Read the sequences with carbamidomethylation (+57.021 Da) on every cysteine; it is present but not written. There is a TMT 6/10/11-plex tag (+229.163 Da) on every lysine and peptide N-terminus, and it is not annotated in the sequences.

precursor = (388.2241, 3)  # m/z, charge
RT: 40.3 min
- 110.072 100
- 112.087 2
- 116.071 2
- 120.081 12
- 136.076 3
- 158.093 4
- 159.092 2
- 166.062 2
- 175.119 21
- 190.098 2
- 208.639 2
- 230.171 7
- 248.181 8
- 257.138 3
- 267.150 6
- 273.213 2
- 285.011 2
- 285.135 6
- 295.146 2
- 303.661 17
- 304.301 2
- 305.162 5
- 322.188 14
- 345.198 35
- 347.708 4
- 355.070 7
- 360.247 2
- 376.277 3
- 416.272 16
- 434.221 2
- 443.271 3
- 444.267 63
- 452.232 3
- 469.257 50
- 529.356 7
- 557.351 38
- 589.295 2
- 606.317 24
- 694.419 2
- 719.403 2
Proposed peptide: DVIHFFR
Assignment confidence: 0.99
Molecular formula: C53[13C]4H84N13[15N]O12
Cleavages seen: 6 of 6
From protein: Double-strand break repair protein MRE11 (Mre11, Q9JIM0)
Protein positions: 394-400
Observed mass: 1161.650 Da
What each peak is:
- 110.072 100 = imm H
- 112.087 2 = imm R-NH3
- 116.071 2 = ?
- 120.081 12 = imm F
- 136.076 3 = ?
- 158.093 4 = y_1-NH3
- 159.092 2 = ?
- 166.062 2 = ?
- 175.119 21 = y_1
- 190.098 2 = ?
- 208.639 2 = ?
- 230.171 7 = intact tag
- 248.181 8 = ?
- 257.138 3 = int(HF-CO)
- 267.150 6 = ?
- 273.213 2 = ?
- 285.011 2 = ?
- 285.135 6 = int(HF)
- 295.146 2 = y_4-NH3(2+)
- 303.661 17 = y_4(2+)
- 304.301 2 = ?
- 305.162 5 = y_2-NH3
- 322.188 14 = y_2
- 345.198 35 = b_1
- 347.708 4 = b_4(2+)
- 355.070 7 = ?
- 360.247 2 = ?
- 376.277 3 = ?
- 416.272 16 = a_2
- 434.221 2 = ?
- 443.271 3 = ?
- 444.267 63 = b_2
- 452.232 3 = y_3-NH3
- 469.257 50 = y_3
- 529.356 7 = a_3
- 557.351 38 = b_3
- 589.295 2 = y_4-NH3
- 606.317 24 = y_4
- 694.419 2 = ?
- 719.403 2 = y_5

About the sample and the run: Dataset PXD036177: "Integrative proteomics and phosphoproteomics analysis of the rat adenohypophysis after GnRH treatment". Organism(s): Rattus norvegicus. Conditions of this sample: material: adenohypophysis; multiplexed conditions: negative control and GnRH (gonadorelin) treated. Digestion protease: trypsin. How were the spectra acquired? On Q Exactive HF, using HCD.